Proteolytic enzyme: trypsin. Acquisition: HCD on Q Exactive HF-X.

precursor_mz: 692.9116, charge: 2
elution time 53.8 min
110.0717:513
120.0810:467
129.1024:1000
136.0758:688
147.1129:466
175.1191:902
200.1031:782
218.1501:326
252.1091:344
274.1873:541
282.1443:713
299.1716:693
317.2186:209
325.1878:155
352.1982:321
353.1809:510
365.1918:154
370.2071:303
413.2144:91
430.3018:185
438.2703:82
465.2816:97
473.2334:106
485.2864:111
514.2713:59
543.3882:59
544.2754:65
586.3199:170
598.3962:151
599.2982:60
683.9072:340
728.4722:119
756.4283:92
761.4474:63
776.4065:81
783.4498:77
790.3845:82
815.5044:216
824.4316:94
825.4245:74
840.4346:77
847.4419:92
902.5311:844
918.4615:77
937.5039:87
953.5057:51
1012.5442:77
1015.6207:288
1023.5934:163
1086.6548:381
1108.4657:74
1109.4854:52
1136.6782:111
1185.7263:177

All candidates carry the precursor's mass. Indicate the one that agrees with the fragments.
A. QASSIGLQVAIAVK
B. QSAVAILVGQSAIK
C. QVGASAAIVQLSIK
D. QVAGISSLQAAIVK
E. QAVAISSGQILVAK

E: QAVAISSGQILVAK.

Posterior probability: 0.99
Annotation: 147.1129 = y1, 218.1501 = y2, 317.2186 = y3, 430.3018 = y4, 543.3882 = y5, 728.4722 = y7, 815.5044 = y8, 902.5311 = y9, 1015.6207 = y10, 1086.6548 = y11, 1185.7263 = y12, 200.1031 = b2, 299.1716 = b3, 370.2071 = b4, 129.1024 = y1-H2O, 282.1443 = b3-NH3, 352.1982 = b4-H2O, 353.1809 = b4-NH3, 465.2816 = b5-H2O, 824.4316 = b9-H2O, 937.5039 = b10-H2O, 683.9072 = parent-H2O^2+